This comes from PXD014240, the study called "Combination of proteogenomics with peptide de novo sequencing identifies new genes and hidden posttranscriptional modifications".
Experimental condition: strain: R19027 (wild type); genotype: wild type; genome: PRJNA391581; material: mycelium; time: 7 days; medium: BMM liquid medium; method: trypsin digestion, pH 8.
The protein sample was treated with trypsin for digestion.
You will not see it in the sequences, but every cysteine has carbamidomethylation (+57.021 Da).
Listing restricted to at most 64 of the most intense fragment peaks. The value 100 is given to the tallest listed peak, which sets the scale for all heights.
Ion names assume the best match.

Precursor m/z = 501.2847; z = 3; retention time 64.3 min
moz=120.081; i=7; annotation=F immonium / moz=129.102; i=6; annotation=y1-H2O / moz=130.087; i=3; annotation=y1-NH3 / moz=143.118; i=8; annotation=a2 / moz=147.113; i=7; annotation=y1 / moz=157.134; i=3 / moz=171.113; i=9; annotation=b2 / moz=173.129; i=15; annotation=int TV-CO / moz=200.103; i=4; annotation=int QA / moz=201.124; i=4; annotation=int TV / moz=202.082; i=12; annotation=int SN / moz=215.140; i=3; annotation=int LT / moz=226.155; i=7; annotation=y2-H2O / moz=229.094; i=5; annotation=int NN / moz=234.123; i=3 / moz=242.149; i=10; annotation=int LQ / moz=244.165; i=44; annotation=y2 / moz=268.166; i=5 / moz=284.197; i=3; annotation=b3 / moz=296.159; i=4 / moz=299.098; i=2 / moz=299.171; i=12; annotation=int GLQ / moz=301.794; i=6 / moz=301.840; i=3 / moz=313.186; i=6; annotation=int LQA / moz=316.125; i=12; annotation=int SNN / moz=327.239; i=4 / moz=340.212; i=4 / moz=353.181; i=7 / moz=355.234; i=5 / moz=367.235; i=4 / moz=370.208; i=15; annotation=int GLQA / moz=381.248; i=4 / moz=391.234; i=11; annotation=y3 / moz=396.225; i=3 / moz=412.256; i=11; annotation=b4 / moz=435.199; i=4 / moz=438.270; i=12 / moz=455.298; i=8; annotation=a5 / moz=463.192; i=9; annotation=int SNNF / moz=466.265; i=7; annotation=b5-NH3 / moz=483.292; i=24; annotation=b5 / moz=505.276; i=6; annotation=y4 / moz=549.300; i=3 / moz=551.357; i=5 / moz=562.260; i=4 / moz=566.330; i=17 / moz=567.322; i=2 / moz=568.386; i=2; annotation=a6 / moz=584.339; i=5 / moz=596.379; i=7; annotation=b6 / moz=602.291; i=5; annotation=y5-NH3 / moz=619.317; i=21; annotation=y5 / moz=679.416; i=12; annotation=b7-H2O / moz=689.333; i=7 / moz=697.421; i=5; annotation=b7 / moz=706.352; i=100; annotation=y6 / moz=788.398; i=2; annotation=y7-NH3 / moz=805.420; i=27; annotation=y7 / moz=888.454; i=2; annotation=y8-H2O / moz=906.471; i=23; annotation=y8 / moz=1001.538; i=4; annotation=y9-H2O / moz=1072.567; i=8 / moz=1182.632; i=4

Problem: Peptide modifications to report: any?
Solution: No, nothing to report.

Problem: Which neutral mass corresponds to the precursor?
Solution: A neutral mass of 1500.832 Da follows from (m/z − 1.00728) × 3.

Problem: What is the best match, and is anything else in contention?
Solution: LGLQALTVSNNFPK
Certainty: near certain